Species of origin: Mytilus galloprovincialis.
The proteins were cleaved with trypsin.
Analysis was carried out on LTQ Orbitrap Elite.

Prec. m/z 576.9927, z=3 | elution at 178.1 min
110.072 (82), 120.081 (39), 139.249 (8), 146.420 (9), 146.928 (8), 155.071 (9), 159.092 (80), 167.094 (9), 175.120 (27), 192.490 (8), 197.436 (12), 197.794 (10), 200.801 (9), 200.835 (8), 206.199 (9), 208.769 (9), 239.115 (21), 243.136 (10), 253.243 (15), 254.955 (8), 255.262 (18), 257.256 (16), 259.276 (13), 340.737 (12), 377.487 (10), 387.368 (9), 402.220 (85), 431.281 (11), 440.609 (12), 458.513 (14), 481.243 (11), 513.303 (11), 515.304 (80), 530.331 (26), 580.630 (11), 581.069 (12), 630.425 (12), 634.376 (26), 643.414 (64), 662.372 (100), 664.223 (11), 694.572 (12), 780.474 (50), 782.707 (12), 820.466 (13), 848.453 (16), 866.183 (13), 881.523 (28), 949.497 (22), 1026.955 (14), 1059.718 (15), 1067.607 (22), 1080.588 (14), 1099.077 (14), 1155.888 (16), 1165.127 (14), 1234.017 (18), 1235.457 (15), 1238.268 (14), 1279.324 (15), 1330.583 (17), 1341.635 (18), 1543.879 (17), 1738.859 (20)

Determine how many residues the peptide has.
Length: 12 residues.

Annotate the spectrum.
imm. H = 110.072, imm. F = 120.081, imm. W = 159.092, y1 = 175.120, internal TH = 239.115, internal LE = 243.136, b2 = 402.220, internal THLE = 481.243, y4-17 = 513.303, b3 = 515.304, y4 = 530.331, a4 = 634.376, y5 = 643.414, b4 = 662.372, y6 = 780.474, b5 = 848.453, y7 = 881.523, b6 = 949.497, y8 = 1067.607

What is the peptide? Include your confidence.
(+229.16)-GDIFWTHLELLR
Probability: 99%